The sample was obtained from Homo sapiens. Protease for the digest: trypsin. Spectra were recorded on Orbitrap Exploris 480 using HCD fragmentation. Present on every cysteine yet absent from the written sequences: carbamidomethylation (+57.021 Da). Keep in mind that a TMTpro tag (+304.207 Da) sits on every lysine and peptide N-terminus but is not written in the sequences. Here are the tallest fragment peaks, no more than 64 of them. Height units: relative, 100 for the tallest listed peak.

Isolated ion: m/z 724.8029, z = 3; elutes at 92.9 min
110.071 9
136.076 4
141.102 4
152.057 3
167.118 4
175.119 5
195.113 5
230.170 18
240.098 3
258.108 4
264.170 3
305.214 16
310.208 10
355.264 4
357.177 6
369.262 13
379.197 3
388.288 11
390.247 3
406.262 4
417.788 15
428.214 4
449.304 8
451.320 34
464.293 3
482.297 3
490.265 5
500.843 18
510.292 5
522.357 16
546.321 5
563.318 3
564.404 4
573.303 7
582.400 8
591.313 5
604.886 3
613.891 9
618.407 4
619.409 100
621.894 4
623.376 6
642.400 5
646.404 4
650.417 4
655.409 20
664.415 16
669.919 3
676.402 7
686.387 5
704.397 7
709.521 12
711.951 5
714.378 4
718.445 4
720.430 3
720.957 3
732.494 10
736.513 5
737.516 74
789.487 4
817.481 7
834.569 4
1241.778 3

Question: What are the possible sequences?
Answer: KPPPPTTLIPAK (near certain, 99%)

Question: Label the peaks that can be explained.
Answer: int. PP-CO = 167.118; int. PP = 195.113; intact tag = 305.214; y3++ = 310.208; b1++ = 369.262; b2++ = 417.788; y1 = 451.320; int. PPPPT = 490.265; int. PPTTL = 510.292; y2 = 522.357; int. PPPPTT = 591.313; b6-H2O++ = 604.886; b6++ = 613.891; y3 = 619.409; int. PPTTLI = 623.376; b7-H2O++ = 655.409; b7++ = 664.415; y10++ = 669.919; a1 = 709.521; b8-H2O++ = 711.951; y11++ = 718.445; b8++ = 720.957; y4 = 732.494; b1 = 737.516; b2 = 834.569; y9 = 1241.778

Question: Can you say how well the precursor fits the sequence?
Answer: Calculation gives m/z 724.8027, hence an error of +0.2 ppm.

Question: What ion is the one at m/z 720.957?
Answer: The ion b8++ gives the peak at m/z 720.957; it corresponds to the first 8 residues (KPPPPTTL), charge 2+.

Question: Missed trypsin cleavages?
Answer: No site was missed.